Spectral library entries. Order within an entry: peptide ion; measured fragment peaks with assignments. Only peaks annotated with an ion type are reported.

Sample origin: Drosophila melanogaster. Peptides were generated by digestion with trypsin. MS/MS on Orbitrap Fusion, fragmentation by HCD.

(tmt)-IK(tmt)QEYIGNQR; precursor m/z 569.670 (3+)
- (136.076,113) [imm(Y)]
- (158.092,105) [y1-NH3]
- (175.119,468) [y1]
- (230.170,999) [whole tag]
- (286.151,110) [y2-NH3]
- (315.259,247) [a1]
- (343.254,228) [b1]
- (350.760,180) [b2++]
- (414.789,200) [b3++]
- (474.242,307) [y4]
- (479.311,858) [b4++]
- (560.843,761) [b5++]
- (563.997,132) [prec-NH3+++]
- (587.327,228) [y5]
- (617.385,270) [b6++]
- (645.896,284) [b7++]
- (682.879,375) [y9++]
- (702.917,269) [b8++]
- (750.391,382) [y6]
- (879.434,163) [y7]
- (1007.492,162) [y8]
Reliability: 0.99

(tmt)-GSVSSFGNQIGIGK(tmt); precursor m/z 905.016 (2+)
- (230.170,999) [whole tag]
- (287.190,96) [b1]
- (346.228,90) [a2]
- (374.222,287) [b2]
- (376.274,370) [y1]
- (433.296,546) [y2]
- (445.295,195) [a3]
- (473.290,217) [b3]
- (546.380,141) [y3]
- (560.322,219) [b4]
- (603.401,632) [y4]
- (619.360,63) [a5]
- (629.344,79) [b5-H2O]
- (647.354,248) [b5]
- (716.485,182) [y5]
- (766.428,100) [a6]
- (794.422,128) [b6]
- (827.517,51) [y6-NH3]
- (844.541,79) [y6]
- (851.444,140) [b7]
- (896.009,55) [prec-H2O++]
- (896.502,129) [prec-NH3++]
- (958.585,56) [y7]
- (965.486,253) [b8]
- (1015.606,181) [y8]
- (1065.551,110) [a9]
- (1093.544,394) [b9]
- (1162.676,57) [y9]
- (1206.628,187) [b10]
- (1263.650,169) [b11]
- (1336.737,97) [y11]
- (1376.731,80) [b12]
Reliability: 0.99

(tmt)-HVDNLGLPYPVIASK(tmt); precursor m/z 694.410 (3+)
- (136.076,111) [imm(Y)]
- (169.133,435) [int PV-CO]
- (197.128,397) [int PV]
- (230.170,582) [whole tag]
- (233.128,404) [int PY-CO]
- (261.123,199) [int PY]
- (310.212,116) [int PVI]
- (348.187,251) [b4++]
- (367.228,200) [b1]
- (376.275,439) [y1]
- (404.728,111) [b5++]
- (422.278,78) [y6++]
- (433.239,519) [b6++]
- (463.307,628) [y2]
- (466.296,138) [b2]
- (489.781,93) [b7++]
- (534.344,944) [y3]
- (581.323,299) [b3]
- (647.428,934) [y4]
- (746.496,200) [y5]
- (780.454,108) [a5]
- (808.450,206) [b5]
- (843.549,822) [y6]
- (865.471,999) [b6]
- (950.560,381) [a7]
- (978.555,795) [b7]
- (1006.612,67) [y7]
- (1103.664,129) [y8]
- (1210.675,68) [a9]
- (1238.670,78) [b9]
Reliability: 0.99

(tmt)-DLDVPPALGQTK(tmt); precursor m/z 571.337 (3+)
- (169.097,44) [int PA]
- (195.113,46) [int PP]
- (230.170,292) [whole tag]
- (266.150,128) [int PPA]
- (294.189,41) [y3-H2O++]
- (345.197,59) [b1]
- (376.275,371) [y1]
- (379.233,32) [int PPAL]
- (458.280,54) [b2]
- (477.323,353) [y2]
- (520.818,51) [y8++]
- (521.320,51) [y8++ M+1]
- (573.308,999) [b3]
- (588.354,46) [y3-NH3]
- (605.381,101) [y3]
- (644.382,80) [a4]
- (645.376,136) [y4-NH3]
- (654.366,37) [b4-H2O]
- (662.403,370) [y4]
- (672.376,943) [b4]
- (769.428,42) [b5]
- (775.487,88) [y5]
- (846.524,44) [y6]
- (909.524,31) [a7]
- (910.527,33) [a7 M+1]
- (937.519,100) [b7]
- (943.578,67) [y7]
Reliability: 0.99